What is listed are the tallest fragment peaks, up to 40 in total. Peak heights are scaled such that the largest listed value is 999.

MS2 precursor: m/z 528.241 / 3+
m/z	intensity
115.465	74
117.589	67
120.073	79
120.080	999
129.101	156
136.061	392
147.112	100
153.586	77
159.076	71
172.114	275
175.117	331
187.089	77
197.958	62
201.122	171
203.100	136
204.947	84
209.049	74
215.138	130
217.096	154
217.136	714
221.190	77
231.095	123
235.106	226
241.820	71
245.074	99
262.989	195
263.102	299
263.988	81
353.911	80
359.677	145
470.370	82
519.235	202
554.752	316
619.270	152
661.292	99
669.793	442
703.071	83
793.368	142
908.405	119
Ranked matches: {"MITEAGFDEERER": "99%"}
Molecular formula: C65H103N19O25S; Monoisotopic mass: 1581.7093 Da; Matched intensity: 61%; Cleavages seen: 6 of 12; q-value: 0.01; Observed mass: 1581.701 Da; Order not fixed by the main ion series: M1-I2, G6-D8, E9-E12
Annotated peaks: F immonium at 120.080, a2 at 217.136, y11(2+) at 669.793, y1 at 175.117, y9(2+) at 554.752, internal FD at 263.102, internal FD-CO at 235.106, y8(2+) at 519.235, y10(2+) at 619.270, y5(2+) at 359.677, internal TE-CO at 203.100, internal IT at 215.138, internal TE at 231.095, internal DE at 245.074, y11-NH3(2+) at 661.292

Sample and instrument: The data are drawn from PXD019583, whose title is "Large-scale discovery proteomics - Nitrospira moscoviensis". The sample was obtained from Nitrospira moscoviensis. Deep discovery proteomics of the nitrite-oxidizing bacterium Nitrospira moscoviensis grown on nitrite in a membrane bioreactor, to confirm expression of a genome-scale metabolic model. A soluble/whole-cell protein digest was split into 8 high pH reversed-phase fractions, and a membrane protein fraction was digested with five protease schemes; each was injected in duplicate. Conditions of this sample: run type: fraction series; strain: M-1; genome: NZ_CP011801.1; material: cells; medium: NOB mineral salts medium with nitrite; setting: membrane bioreactor, steady state; extract: soluble protein fraction, high pH reversed-phase fractionated; fraction: high pH fraction 1. Proteolysis: trypsin. Instrument | Q Exactive.